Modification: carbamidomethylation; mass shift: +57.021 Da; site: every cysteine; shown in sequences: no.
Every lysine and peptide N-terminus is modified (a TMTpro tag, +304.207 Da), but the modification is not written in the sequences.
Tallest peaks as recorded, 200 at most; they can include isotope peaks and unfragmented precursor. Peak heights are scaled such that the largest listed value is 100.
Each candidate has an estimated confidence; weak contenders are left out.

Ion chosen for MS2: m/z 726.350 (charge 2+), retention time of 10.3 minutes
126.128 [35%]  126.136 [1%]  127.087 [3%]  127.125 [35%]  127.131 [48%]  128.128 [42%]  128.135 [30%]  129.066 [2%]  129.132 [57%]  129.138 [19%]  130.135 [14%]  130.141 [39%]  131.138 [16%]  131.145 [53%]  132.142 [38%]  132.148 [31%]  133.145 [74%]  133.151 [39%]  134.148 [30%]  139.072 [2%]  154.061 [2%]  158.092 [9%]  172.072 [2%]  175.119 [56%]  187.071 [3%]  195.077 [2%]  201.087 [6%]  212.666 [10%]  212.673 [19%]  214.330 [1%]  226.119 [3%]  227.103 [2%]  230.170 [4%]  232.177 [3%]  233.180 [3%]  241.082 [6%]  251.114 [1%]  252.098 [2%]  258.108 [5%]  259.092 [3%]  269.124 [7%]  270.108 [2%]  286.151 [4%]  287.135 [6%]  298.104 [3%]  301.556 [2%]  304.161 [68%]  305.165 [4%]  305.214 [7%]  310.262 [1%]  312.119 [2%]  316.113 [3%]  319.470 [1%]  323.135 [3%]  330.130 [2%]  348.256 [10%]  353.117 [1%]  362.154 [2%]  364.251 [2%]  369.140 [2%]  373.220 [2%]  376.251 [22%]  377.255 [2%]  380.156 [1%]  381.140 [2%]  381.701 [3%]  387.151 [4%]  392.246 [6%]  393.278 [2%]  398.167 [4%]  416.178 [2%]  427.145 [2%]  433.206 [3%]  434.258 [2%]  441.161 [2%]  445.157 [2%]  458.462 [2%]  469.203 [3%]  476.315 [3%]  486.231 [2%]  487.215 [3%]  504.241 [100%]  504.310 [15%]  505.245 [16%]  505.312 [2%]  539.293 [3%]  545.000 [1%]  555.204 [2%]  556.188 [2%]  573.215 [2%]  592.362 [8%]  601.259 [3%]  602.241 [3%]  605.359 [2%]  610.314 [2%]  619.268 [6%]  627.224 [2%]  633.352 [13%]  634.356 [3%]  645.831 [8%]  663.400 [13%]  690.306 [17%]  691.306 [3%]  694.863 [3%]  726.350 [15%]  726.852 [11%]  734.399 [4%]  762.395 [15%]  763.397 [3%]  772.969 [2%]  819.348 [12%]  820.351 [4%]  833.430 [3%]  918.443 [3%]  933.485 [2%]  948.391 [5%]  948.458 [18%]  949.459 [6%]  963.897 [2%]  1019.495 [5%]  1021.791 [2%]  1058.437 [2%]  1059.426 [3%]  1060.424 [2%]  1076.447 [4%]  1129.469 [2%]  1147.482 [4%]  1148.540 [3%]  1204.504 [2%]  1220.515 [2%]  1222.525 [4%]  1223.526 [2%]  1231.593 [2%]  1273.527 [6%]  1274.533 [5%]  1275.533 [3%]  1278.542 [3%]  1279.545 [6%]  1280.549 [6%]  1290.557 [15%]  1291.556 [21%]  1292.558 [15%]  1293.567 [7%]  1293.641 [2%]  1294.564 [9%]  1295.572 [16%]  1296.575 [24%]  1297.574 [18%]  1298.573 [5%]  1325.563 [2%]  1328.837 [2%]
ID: AQEEADAEER - 0.99
Molecular formula: C52[13C]7H95N15[15N]2O25 | Calculated monoisotopic mass: 1450.6861 Da | From protein: Neurosecretory protein VGF (Vgf, P20156) | Order not fixed by the main ion series: none
Interpreted peaks:
| m/z | ion |
|---|---|
| 504.24 | y4 |
| 133.15 | tag reporter |
| 304.16 | y2 |
| 129.13 | tag reporter |
| 175.12 | y1 |
| 131.15 | tag reporter |
| 127.13 | tag reporter |
| 128.13 | tag reporter |
| 130.14 | tag reporter |
| 133.15 | tag reporter |
| 132.14 | tag reporter |
| 126.13 | tag reporter |
| 127.13 | tag reporter |
| 132.15 | tag reporter |
| 128.14 | tag reporter |
| 134.15 | tag reporter |
| 376.25 | b1 |
| 129.14 | tag reporter |
| 948.46 | b6 |
| 690.31 | y6 |
| 131.14 | tag reporter |
| 505.25 | y4 iso1 |
| 726.35 | p²⁺ |
| 504.31 | b2 |
| 762.40 | b4 |
| 130.14 | tag reporter |
| 633.35 | b3 |
| 819.35 | y7 |
| 726.85 | p²⁺ iso1 |
| 348.26 | a1 |
| 158.09 | y1-NH3 |
| 305.21 | intact tag |
| 287.14 | y2-NH3 |
| 949.46 | b6 iso1 |
| 241.08 | internal-EE-H2O |
| 619.27 | y5 |
| 201.09 | internal-EA |
| 258.11 | internal-QE |
| 1019.50 | b7 |
| 948.39 | y8 |
| 387.15 | internal-QEE |
| 1076.45 | y9 |
| 286.15 | y2-H2O |
| 820.35 | y7 iso1 |
| 305.17 | y2 iso1 |
| 734.40 | a4 |
| 1059.43 | y9-NH3 |
| 298.10 | internal-EAD-H2O |
| 833.43 | b5 |
| 259.09 | internal-EE |
| 433.21 | y3 |
| 316.11 | internal-EAD |
| 602.24 | y5-NH3 |
| 763.40 | b4 iso1 |
| 487.22 | y4-NH3 |
| 691.31 | y6 iso1 |
| 601.26 | y5-H2O |
| 476.32 | a2 |
| 1148.54 | b8 |
| 187.07 | internal-AD |
| 634.36 | b3 iso1 |
| 1058.44 | y9-H2O |
| 330.13 | internal-EEA |
| 445.16 | internal-EEAD |
| 1060.42 | y9-NH3 iso1 |
| 377.26 | b1 iso1 |
| 605.36 | a3 |
| 416.18 | y3-NH3 |
| 486.23 | y4-H2O |
| 505.31 | b2 iso1 |
| 312.12 | internal-EEA-H2O |
| 369.14 | internal-QEE-H2O |
| 126.14 | tag reporter |

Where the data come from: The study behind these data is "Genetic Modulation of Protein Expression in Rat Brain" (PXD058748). Source species: Rattus norvegicus. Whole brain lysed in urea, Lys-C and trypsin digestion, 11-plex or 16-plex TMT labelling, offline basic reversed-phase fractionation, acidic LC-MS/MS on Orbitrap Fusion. Experimental condition: material: whole brain. The enzyme used for digestion was trypsin. Setup: Orbitrap Fusion, HCD.